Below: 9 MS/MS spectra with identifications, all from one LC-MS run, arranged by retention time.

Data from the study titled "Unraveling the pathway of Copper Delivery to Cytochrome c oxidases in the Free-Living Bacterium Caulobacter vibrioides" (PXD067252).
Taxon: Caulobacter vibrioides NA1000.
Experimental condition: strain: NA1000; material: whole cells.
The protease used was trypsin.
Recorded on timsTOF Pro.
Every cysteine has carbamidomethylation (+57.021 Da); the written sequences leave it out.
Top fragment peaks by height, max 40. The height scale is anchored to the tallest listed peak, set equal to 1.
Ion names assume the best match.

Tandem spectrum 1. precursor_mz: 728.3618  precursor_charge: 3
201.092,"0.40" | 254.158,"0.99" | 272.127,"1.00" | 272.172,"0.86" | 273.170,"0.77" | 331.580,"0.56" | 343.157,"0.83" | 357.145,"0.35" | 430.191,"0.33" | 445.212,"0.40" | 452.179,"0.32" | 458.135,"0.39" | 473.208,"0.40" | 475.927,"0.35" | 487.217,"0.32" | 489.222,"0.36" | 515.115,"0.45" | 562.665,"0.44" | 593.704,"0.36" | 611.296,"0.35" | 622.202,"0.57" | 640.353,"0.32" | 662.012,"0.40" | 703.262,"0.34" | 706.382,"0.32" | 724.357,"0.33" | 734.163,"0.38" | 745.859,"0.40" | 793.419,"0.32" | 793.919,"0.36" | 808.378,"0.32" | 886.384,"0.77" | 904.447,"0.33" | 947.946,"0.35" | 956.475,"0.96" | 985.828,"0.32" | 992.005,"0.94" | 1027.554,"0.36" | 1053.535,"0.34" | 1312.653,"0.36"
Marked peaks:
  272.172 y2 +PR
  956.475 y18^2+
  992.005 y19^2+ +A
  272.127 b3 +AEA
  343.157 b4 +A
  886.384 b9
  254.158 y2-H2O
  1053.535 y10-NH3
  640.353 y12-H2O^2+
  947.946 b19-NH3^2+
Possible sequences:
1. AEAAEQSAQNLNSGTKPVDPR [highly likely]

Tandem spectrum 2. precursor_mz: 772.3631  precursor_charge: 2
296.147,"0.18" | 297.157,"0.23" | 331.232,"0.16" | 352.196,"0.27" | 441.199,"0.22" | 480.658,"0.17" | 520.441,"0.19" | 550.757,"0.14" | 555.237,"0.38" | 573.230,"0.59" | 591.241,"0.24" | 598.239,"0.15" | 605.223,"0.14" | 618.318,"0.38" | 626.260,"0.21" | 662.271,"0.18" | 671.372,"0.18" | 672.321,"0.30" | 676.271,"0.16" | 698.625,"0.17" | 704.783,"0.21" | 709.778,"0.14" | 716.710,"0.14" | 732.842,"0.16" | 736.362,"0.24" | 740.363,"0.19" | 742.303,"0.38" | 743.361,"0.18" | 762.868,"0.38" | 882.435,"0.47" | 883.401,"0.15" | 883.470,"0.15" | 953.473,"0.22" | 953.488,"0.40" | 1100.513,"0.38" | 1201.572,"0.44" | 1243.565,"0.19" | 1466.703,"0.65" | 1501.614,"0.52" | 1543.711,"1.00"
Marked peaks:
  331.232 y3 +LAK
  882.435 y8
  953.473 y9 +A
  1100.513 y10 +M[Oxidation]
  550.757 y10^2+
  1201.572 y11 +T
  672.321 y13^2+ +AA
  591.241 b6
  662.271 b7 +A
  671.372 y7-CH4SO
  573.230 b6-H2O
  740.363 parent-CH4SO^2+
  1543.711 parent
Possible sequences:
1. EAAATM[Oxidation]AFGM[Oxidation]EALAK [highly likely]

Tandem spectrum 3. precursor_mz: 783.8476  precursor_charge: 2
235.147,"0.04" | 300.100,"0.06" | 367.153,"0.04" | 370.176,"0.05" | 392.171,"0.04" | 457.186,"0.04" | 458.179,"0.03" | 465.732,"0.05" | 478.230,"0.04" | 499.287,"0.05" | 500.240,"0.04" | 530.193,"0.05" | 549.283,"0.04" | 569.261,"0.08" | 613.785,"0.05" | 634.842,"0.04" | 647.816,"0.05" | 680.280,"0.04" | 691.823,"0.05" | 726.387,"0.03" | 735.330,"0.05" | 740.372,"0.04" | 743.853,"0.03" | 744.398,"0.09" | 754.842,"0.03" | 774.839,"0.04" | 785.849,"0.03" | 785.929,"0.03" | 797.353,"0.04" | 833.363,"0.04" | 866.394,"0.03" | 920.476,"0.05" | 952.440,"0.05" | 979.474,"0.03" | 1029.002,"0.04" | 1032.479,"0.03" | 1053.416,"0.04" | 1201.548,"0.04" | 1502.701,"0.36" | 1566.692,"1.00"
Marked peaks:
  549.283 y4
  866.394 y7 +MGE
  979.474 y8 +I
  457.186 b4
  774.839 parent-H2O^2+
  1566.692 parent
Possible sequences:
1. HATM[Oxidation]MIMGEICTR [highly likely]
2. HATMM[Oxidation]IMGEICTR [less likely]
The site of the modification is ambiguous.

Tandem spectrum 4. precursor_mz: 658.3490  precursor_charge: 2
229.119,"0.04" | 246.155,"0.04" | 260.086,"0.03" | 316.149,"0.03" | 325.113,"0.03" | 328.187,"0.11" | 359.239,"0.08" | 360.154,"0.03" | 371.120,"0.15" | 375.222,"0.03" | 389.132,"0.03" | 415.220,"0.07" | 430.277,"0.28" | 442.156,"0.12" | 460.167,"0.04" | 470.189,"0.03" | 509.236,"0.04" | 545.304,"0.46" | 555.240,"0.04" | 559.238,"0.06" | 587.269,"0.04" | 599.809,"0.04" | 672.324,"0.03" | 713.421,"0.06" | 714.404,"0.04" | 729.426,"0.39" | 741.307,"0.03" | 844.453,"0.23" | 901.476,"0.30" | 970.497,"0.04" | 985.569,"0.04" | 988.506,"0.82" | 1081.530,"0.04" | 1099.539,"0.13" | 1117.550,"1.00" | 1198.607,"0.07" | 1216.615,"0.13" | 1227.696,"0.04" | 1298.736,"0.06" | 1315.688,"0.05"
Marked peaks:
  246.155 y2 +AR
  359.239 y3 +I
  430.277 y4 +A
  545.304 y5 +D
  729.426 y7 +AL
  844.453 y8 +D
  901.476 y9 +G
  988.506 y10 +S
  1117.550 y11 +E
  1216.615 y12 +V
  328.187 b3 +VVE
  415.220 b4 +S
  587.269 b6 +GD
  970.497 y10-H2O
  1099.539 y11-H2O
  1198.607 y12-H2O
  599.809 y12-H2O^2+
  1315.688 parent
  229.119 int(VE)
  260.086 int(SGD)
  316.149 int(VES)
  389.132 int(ESGD)
Possible sequences:
1. VVESGDALDAIAR [almost certain]
Probably co-isolated: AVFTEQALESGKPAAVVEK, charge 3, m/z 658.69; its peaks: y3 375.222, y7 713.421, y10 985.569, y12 1227.696, y13 1298.736

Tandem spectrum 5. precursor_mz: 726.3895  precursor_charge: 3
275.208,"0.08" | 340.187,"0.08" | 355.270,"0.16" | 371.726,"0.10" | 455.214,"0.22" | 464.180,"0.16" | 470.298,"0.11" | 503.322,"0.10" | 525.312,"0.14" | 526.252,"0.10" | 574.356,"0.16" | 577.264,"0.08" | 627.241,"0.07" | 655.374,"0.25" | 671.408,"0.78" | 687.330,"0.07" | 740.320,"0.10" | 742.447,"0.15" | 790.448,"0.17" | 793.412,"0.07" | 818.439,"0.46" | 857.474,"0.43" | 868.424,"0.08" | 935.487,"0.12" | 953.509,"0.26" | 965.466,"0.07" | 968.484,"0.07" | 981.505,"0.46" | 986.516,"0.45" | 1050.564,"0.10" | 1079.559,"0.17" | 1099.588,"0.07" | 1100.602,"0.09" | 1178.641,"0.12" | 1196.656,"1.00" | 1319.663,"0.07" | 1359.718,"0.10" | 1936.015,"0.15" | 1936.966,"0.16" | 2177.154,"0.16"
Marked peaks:
  275.208 y2 +KK
  503.322 y4 +LD
  574.356 y5 +A
  671.408 y6 +P
  742.447 y7 +A
  371.726 y7^2+
  857.474 y8 +D
  986.516 y9 +E
  1196.656 y11 +PI
  1359.718 y12 +Y
  968.484 y17^2+
  355.270 b3 +LKI
  470.298 b4 +D
  655.374 b6 +GQ
  818.439 b7 +Y
  981.505 b8 +Y
  1178.641 y11-H2O
  790.448 a7
  953.509 a8
  2177.154 parent
  340.187 int(PIE)
  455.214 int(PIED)
  464.180 int(DGQY)
  526.252 int(PIEDA)
Possible sequences:
1. LKIDGQYYPIEDAPALDKK [almost certain]

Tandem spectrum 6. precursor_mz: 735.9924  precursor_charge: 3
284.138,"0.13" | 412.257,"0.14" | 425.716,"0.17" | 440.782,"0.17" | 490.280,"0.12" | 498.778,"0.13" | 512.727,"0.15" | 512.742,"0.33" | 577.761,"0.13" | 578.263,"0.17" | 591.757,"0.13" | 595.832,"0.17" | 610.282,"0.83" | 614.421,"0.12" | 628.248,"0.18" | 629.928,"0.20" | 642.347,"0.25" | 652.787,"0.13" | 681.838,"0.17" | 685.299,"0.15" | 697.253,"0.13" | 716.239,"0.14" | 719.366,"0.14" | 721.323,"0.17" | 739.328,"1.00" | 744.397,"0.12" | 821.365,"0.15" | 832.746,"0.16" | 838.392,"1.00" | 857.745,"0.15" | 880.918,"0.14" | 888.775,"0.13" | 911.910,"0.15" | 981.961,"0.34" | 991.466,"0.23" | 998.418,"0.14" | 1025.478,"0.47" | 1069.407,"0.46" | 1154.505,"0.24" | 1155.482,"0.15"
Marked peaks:
  610.282 y6
  739.328 y7 +E
  838.392 y8 +V
  512.742 y9^2+ +W
  1069.407 b9
  591.757 b10^2+ +I
  721.323 y7-H2O
  821.365 y8-NH3
Possible sequences:
1. DM[Oxidation]YDKDLDGIWVEGDAGYK [highly likely]

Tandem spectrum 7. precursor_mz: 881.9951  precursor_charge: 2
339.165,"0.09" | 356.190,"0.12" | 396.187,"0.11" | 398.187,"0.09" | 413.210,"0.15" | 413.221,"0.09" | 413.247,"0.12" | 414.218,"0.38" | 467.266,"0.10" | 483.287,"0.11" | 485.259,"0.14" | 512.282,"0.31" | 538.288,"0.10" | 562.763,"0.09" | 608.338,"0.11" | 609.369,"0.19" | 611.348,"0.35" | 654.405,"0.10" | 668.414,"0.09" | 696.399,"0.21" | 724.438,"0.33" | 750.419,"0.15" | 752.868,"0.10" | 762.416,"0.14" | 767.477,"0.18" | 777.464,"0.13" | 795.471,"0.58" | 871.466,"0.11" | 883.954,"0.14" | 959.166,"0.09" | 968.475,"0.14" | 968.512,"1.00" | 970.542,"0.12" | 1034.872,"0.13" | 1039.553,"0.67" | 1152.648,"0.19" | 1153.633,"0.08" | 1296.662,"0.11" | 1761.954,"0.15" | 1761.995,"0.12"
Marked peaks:
  871.466 y9
  968.512 y10 +P
  1039.553 y11 +A
  1152.648 y12 +L
  356.190 b4
  413.210 b5 +G
  512.282 b6 +V
  611.348 b7 +V
  724.438 b8 +L
  795.471 b9 +A
  339.165 b4-NH3
  396.187 b5-NH3
  777.464 b9-H2O
  767.477 a9
Possible sequences:
1. AGVQGVVLAPPLGESAAAR [highly likely]

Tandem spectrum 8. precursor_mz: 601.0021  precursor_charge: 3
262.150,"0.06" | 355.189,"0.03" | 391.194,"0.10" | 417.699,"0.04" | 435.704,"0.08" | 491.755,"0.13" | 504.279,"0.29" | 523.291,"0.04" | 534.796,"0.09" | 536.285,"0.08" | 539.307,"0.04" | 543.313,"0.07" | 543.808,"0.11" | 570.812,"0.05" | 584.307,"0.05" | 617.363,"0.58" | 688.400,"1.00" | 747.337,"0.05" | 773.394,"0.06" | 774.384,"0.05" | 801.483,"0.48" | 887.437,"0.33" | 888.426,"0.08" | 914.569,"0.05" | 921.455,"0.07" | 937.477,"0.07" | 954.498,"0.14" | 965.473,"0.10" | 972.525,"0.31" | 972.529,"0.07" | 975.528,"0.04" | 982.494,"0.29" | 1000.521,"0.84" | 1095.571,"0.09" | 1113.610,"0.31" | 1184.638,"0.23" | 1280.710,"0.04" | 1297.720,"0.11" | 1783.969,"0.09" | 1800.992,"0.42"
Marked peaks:
  262.150 y2 +SR
  391.194 y3 +E
  504.279 y4 +L
  617.363 y5 +L
  688.400 y6 +A
  801.483 y7 +I
  914.569 y8 +L
  773.394 b7
  887.437 b8 +N
  1000.521 b9 +L
  1113.610 b10 +I
  1184.638 b11 +A
  1297.720 b12 +L
  570.812 y10-NH3^2+
  539.307 b5-H2O
  435.704 b8-NH3^2+
  491.755 b9-H2O^2+
  584.307 b11-NH3^2+
  1280.710 b12-NH3
  972.525 a9
  1800.992 parent
Possible sequences:
1. RKGNTSENLIALLESR [almost certain]

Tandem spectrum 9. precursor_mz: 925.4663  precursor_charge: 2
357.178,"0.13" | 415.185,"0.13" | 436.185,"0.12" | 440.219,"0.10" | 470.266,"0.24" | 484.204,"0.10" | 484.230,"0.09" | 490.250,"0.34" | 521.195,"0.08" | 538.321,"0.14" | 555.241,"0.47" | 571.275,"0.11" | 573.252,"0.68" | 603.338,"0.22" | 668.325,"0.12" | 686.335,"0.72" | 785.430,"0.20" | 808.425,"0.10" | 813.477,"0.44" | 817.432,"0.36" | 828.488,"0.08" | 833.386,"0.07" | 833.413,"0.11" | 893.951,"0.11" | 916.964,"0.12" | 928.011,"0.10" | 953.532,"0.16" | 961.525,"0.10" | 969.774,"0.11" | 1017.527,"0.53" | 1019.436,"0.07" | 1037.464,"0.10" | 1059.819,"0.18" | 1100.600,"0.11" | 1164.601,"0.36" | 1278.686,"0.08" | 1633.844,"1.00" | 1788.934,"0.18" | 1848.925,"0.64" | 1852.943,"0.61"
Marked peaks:
  490.250 y4
  603.338 y5 +L
  813.477 y7 +PI
  1017.527 y9 +GM[Oxidation]
  1164.601 y10 +F
  1633.844 y15
  817.432 y15^2+
  415.185 b4
  573.252 b6 +SA
  686.335 b7 +I
  833.413 b8 +F
  1037.464 b10 +GM[Oxidation]
  953.532 y9-CH4SO
  1100.600 y10-CH4SO
  785.430 y15-CH4SO^2+
  808.425 y15-H2O^2+
  484.204 b5-H2O
  555.241 b6-H2O
  668.325 b7-H2O
  1019.436 b10-H2O
  916.964 parent-NH3^2+
  357.178 int(PTSA)
  470.266 int(PTSAI)
  538.321 int(PILDV)
Possible sequences:
1. TDPTSAIFGM[Oxidation]PILDVEK [almost certain]